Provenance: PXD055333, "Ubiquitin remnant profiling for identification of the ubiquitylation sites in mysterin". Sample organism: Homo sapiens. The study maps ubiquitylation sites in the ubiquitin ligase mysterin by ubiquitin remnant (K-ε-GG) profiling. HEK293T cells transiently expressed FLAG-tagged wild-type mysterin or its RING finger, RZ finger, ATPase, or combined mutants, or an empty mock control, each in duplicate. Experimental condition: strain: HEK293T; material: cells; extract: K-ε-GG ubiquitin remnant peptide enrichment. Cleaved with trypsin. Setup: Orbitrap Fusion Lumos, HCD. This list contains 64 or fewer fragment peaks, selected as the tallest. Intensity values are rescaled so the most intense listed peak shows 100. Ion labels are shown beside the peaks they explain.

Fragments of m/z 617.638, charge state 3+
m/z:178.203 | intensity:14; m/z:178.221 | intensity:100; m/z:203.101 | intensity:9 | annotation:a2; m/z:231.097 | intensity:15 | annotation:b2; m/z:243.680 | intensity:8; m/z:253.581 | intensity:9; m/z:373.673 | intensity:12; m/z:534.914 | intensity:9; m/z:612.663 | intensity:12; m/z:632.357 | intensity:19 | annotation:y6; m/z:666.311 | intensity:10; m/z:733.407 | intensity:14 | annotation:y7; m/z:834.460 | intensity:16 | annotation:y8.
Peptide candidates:
1. TEAK[GG]EASGETTGVDITK: 0.90
PTMs: a diglycine remnant of ubiquitin on K4; Chemical formula: C75H127N21O33; Monoisotopic mass: 1849.8905 Da; Backbone bonds with an ion: 4 of 16; Protein match: Zinc finger CCCH domain-containing protein 11A (ZC3H11A, O75152); Protein positions: 537-553; Measured neutral mass: 1849.892 Da; Residues whose order the peaks leave open: T1-E2, A3-E9, G12-K17